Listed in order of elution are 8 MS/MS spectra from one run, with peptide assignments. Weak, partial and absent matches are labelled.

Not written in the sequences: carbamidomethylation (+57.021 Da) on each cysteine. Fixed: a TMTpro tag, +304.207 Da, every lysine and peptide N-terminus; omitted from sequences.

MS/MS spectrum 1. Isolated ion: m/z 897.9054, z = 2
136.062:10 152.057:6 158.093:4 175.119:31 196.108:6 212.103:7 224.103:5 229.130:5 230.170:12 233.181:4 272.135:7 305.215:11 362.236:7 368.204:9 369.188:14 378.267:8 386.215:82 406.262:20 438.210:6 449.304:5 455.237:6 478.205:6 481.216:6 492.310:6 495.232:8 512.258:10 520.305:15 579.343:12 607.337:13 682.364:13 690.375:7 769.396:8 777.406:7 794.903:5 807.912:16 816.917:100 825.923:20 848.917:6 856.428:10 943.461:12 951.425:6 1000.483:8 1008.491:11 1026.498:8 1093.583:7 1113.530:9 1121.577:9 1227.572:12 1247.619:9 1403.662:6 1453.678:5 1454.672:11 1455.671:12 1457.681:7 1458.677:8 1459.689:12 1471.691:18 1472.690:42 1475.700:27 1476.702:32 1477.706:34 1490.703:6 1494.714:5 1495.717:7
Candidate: TNSM[+15.9949]SSSGLGS[+79.9663]PNR (0.99)
Source protein: CCR4-NOT transcription complex subunit 2 (Cnot2, Q8C5L3); Observed mass: 1793.796 Da; Residues whose order the peaks leave open: M4-S11, P12-N13
Peaks accounted for:
386.215	y3
175.119	y1
406.262	b1
520.305	b2
369.188	y3-NH3
607.337	b3
682.364	y7-H3PO4
579.343	a3
943.461	y10-H3PO4
305.215	tag ion
1008.491	b8-CH4SO
856.428	y9-H3PO4
512.258	y5-H3PO4
368.204	y3-H2O
1121.577	b9-CH4SO
769.396	y8-H3PO4
378.267	a1
777.406	b5-CH4SO
690.375	b4-CH4SO
272.135	y2-NH3
848.917	prec-H3PO4^2+
492.310	a2
455.237	y4-H3PO4
158.093	y1-NH3

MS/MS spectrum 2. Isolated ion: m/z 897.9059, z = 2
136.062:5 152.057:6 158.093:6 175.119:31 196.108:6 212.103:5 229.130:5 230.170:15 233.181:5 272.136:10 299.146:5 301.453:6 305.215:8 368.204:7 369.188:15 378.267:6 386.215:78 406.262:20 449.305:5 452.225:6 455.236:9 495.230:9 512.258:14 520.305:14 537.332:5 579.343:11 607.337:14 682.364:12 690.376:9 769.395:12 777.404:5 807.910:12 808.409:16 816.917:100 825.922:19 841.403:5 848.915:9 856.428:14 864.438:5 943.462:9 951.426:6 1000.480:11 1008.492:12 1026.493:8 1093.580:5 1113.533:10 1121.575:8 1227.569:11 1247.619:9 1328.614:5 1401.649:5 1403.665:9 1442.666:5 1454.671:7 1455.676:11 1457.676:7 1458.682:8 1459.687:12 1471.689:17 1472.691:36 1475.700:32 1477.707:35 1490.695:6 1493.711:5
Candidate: TNSM[+15.9949]SSSGLGS[+79.9663]PNR (0.99)
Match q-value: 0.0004; Source protein: CCR4-NOT transcription complex subunit 2 (Cnot2, Q8C5L3); Observed mass: 1793.797 Da; Residues whose order the peaks leave open: M4-S5, S6-S11, P12-N13
Peaks accounted for:
386.215	y3
175.119	y1
406.262	b1
369.188	y3-NH3
856.428	y9-H3PO4
607.337	b3
512.258	y5-H3PO4
520.305	b2
769.395	y8-H3PO4
1008.492	b8-CH4SO
682.364	y7-H3PO4
579.343	a3
272.136	y2-NH3
943.462	y10-H3PO4
455.236	y4-H3PO4
848.915	prec-H3PO4^2+
690.376	b4-CH4SO
305.215	tag ion
1121.575	b9-CH4SO
368.204	y3-H2O
378.267	a1
158.093	y1-NH3
864.438	b6-CH4SO
841.403	b5
777.404	b5-CH4SO

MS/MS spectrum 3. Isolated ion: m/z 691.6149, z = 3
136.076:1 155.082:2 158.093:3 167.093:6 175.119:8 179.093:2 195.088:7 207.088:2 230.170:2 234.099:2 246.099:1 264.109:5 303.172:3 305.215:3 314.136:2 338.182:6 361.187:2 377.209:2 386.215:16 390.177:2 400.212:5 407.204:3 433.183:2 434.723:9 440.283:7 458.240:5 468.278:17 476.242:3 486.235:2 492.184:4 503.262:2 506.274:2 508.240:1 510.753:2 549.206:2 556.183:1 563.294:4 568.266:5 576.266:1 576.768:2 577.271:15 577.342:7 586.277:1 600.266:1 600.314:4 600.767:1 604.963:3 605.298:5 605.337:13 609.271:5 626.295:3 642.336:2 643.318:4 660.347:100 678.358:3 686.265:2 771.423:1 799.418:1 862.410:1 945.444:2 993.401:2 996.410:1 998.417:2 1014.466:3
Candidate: YHGHS[+79.9663]M[+15.9949]SDPGVS[+79.9663]YR (0.99)
Source protein: Pyruvate dehydrogenase E1 component subunit alpha, somatic form, mitochondrial (Pdha1, P35486); Observed mass: 2071.823 Da; Residues whose order the peaks leave open: G3-H4, S5-S12
Peaks accounted for:
660.347	y6-H3PO4
468.278	b1
605.337	b2
434.723	b5-H3PO4^2+
175.119	y1
440.283	a1
577.342	a2
195.088	int HG
338.182	y2
167.093	int HG-CO
609.271	b8-H3PO4^2+
400.212	b4^2+
563.294	y5-H3PO4
305.215	tag ion
158.093	y1-NH3
407.204	y3-H3PO4
303.172	b2^2+
155.082	int PG
506.274	y4-H3PO4
799.418	b4
771.423	a4
862.410	y8-H3PO4
508.240	b6-H3PO4^2+
136.076	imm Y

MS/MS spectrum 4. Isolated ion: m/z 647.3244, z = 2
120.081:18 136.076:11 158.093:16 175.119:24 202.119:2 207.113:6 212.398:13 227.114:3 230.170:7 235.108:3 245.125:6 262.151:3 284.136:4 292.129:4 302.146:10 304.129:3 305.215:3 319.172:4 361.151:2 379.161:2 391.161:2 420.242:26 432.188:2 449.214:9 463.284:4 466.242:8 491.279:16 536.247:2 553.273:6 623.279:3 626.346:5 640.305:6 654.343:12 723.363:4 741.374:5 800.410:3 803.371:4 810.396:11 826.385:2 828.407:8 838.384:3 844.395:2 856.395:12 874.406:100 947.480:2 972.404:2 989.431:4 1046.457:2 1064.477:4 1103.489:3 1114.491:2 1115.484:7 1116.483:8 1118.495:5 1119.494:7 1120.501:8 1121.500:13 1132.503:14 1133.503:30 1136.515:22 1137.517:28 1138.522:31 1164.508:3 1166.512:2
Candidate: DAYSSFGSR (0.99)
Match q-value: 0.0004; Observed mass: 1292.634 Da; Residues whose order the peaks leave open: none
Peaks accounted for:
874.406	y8
420.242	b1
175.119	y1
120.081	imm F
491.279	b2
158.093	y1-NH3
856.395	y8-H2O
654.343	b3
136.076	imm Y
810.396	b5-H2O
302.146	y3-NH3
449.214	y4-NH3
466.242	y4
828.407	b5
553.273	y5
245.125	y2-NH3
207.113	int AY-CO
640.305	y6
741.374	b4
626.346	a3
319.172	y3
803.371	y7
723.363	b4-H2O
463.284	a2
292.129	int SFG
235.108	int AY
305.215	tag ion
623.279	y6-NH3
262.151	y2
800.410	a5
536.247	y5-NH3
379.161	int SSFG

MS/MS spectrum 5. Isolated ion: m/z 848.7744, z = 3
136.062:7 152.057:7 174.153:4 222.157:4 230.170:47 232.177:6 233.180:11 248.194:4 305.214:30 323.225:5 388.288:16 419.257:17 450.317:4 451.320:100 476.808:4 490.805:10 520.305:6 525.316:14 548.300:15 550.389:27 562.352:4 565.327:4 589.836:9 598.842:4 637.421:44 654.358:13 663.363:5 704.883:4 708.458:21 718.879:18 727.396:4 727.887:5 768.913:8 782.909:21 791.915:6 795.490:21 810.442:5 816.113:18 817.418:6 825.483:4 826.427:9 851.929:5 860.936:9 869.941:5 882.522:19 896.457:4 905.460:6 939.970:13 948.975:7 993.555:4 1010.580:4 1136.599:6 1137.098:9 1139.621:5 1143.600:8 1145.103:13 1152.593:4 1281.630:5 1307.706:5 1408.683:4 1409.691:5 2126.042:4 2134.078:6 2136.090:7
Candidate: NEKS[+79.9663]EEEQSSASVK (0.99)
Source protein: Heterogeneous nuclear ribonucleoproteins C1/C2 (Hnrnpc, Q9Z204); Observed mass: 2543.301 Da; Residues whose order the peaks leave open: S4-E6
Peaks accounted for:
451.320	y1
637.421	y3
305.214	tag ion
550.389	y2
708.458	y4
782.909	b8-H3PO4^2+
795.490	y5
882.522	y6
816.113	prec-H3PO4^3+
718.879	b7-H3PO4^2+
419.257	b1
548.300	b2
525.316	b4-H3PO4^2+
654.358	b6-H3PO4^2+
490.805	b3^2+
826.427	b9-H3PO4^2+
589.836	b5-H3PO4^2+
948.975	b12-H3PO4^2+
905.460	b11-H3PO4^2+
520.305	a2
869.941	b10-H3PO4^2+
1139.621	y8
1307.706	b6-H3PO4
993.555	y7-NH3
1010.580	y7
562.352	int EK
2126.042	y13

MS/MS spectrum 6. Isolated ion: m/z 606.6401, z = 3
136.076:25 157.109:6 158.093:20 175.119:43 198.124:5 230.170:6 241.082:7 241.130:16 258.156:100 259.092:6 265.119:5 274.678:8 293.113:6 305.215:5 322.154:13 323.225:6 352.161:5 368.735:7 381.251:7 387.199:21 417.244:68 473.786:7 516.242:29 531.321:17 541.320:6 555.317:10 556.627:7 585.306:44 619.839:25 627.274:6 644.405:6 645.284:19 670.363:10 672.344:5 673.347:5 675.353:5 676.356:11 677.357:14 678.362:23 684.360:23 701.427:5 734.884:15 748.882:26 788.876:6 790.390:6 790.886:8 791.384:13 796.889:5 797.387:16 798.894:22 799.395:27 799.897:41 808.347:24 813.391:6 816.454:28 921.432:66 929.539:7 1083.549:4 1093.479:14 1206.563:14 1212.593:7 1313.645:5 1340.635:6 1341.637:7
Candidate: SRLGDLYEEEM[+15.9949]R (0.99)
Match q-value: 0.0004; Source protein: Vimentin (Vim, P20152); Observed mass: 1816.898 Da; Residues whose order the peaks leave open: S1-R2, L3-D5
Peaks accounted for:
258.156	y2-CH4SO
417.244	b5^2+
921.432	y7-CH4SO
585.306	prec-CH4SO^3+
175.119	y1
516.242	y4-CH4SO
816.454	b5-NH3
748.882	b10^2+
136.076	imm Y
619.839	b8^2+
808.347	y6-CH4SO
684.360	b9^2+
387.199	y3-CH4SO
158.093	y1-NH3
645.284	y5-CH4SO
531.321	b2-NH3
1093.479	y9-CH4SO
1206.563	y10-CH4SO
322.154	y2
555.317	b7^2+
274.678	b2^2+
473.786	b6^2+
929.539	b6-NH3
813.391	b11-H2O^2+
157.109	y1-H2O
627.274	y10-NH3^2+
644.405	b3-NH3
701.427	b4-NH3
305.215	tag ion
675.353	b9-H2O^2+

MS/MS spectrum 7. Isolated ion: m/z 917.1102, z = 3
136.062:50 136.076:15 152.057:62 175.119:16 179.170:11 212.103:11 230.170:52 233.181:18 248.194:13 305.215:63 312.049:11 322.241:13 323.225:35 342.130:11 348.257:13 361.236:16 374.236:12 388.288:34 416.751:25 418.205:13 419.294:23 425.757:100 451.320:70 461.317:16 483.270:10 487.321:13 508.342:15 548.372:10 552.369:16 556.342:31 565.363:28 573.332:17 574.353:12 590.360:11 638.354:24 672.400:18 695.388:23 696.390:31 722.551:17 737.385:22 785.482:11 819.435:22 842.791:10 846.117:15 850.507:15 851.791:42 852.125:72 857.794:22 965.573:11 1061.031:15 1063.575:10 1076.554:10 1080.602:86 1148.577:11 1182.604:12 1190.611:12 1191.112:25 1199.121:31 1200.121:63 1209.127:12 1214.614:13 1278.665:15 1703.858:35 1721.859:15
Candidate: REVLYDS[+79.9663]EGLS[+79.9663]ADERGGK (0.99)
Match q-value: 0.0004; Source protein: Splicing factor, arginine/serine-rich 19 (Scaf1, Q5U4C3); Observed mass: 2748.309 Da; Residues whose order the peaks leave open: V3-Y5, S7-A12
Peaks accounted for:
425.757	y5^2+
1080.602	b6
451.320	y1
305.215	tag ion
565.363	y3
416.751	y5-H2O^2+
638.354	y10-H3PO4^2+
672.400	b3-NH3
573.332	b2-NH3
361.236	y4^2+
461.317	b1
1278.665	b8-H3PO4
508.342	y2
136.076	imm Y
850.507	y5
965.573	b5
590.360	b2
785.482	b4-NH3
1063.575	b6-NH3
483.270	y6^2+

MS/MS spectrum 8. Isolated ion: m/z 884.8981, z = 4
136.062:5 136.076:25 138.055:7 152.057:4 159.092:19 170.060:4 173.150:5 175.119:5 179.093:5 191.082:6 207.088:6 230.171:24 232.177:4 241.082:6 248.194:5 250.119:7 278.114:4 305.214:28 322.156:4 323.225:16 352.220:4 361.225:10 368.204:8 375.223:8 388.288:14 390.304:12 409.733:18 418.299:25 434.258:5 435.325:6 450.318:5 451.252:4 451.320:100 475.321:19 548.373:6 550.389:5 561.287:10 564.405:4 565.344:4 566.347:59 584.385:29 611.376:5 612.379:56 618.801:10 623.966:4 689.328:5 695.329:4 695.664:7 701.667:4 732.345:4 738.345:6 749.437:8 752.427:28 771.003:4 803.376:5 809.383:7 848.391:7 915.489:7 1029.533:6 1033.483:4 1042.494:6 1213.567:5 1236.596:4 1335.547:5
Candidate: IGHHS[+79.9663]TSDDSSAYRS[+79.9663]VDEVNYWDK (0.25); alternatively IGHHS[+79.9663]TSDDS[+79.9663]SAYRSVDEVNYWDK (0.25); alternatively IGHHS[+79.9663]TSDDSS[+79.9663]AYRSVDEVNYWDK (0.20); alternatively IGHHS[+79.9663]TSDDSSAY[+79.9663]RSVDEVNYWDK (0.15)
The fragments leave the site open.
Source protein: 2-oxoisovalerate dehydrogenase subunit alpha, mitochondrial (Bckdha, P50136); Observed mass: 3535.563 Da
Peaks accounted for under the best match:
451.320	y1
566.347	y2
612.379	b3
584.385	a3
305.214	tag ion
752.427	y3
418.299	b1
136.076	imm Y
475.321	b2
159.092	imm W
409.733	b5-H3PO4^2+
390.304	a1
561.287	b8-H3PO4^2+
618.801	b9-H3PO4^2+
375.223	b4^2+
749.437	b4
368.204	y3-NH3^2+
915.489	y4
250.119	int NY-CO
1029.533	y5
278.114	int NY
1236.596	b9-H3PO4

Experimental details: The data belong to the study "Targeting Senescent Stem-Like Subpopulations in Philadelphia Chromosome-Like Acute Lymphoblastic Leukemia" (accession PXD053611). The sample was sourced from Mus musculus. Recorded for this sample: run type: fraction series; material: leukemia cells from xenograft; health: CRLF2-rearranged Ph-like B-cell acute lymphoblastic leukemia; treatment: ruxolitinib in vivo; extract: TiO2 phosphopeptide enrichment; mixed channels: ruxolitinib 0, 3, 7, 28, 56 days in two xenograft models; fraction: 12. Digested with trypsin. The measurements used Q Exactive HF as the mass spectrometer and HCD for fragmentation.